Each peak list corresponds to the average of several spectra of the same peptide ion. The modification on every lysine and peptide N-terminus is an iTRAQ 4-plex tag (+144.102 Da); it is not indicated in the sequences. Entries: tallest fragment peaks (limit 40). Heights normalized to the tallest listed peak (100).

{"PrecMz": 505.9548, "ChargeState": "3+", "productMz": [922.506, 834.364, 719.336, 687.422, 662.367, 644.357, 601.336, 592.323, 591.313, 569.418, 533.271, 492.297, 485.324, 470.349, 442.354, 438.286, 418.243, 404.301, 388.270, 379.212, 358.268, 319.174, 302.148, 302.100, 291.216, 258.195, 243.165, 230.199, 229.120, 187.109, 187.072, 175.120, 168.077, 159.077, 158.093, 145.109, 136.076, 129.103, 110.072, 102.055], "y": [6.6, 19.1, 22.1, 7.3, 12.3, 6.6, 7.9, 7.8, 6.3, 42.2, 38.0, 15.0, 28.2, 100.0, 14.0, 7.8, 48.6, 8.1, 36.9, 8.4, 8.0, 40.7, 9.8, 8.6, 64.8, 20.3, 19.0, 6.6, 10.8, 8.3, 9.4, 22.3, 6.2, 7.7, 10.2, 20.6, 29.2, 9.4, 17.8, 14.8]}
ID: IVLVLDGEDVGSR
ID confidence: almost certain, 99%
Chemical formula: C63[13C]3H114N17[15N]O22 | Monoisotopic mass: 1514.8426 Da | Matched intensity: 59%
Peak annotations: 102.055 is immonium E; 145.109 is tag ion; 158.093 is y1-NH3; 159.077 is int GE-CO; 175.120 is y1; 187.072 is int GE; 229.120 is int LD; 230.199 is a1; 258.195 is b1; 302.100 is int DGE; 302.148 is y3-NH3; 319.174 is y3; 418.243 is y4; 442.354 is a3; 470.349 is b3; 533.271 is y5; 569.418 is b4; 719.336 is y7; 834.364 is y8

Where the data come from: organism=Plasmodium falciparum. Fragmentation mode: HCD.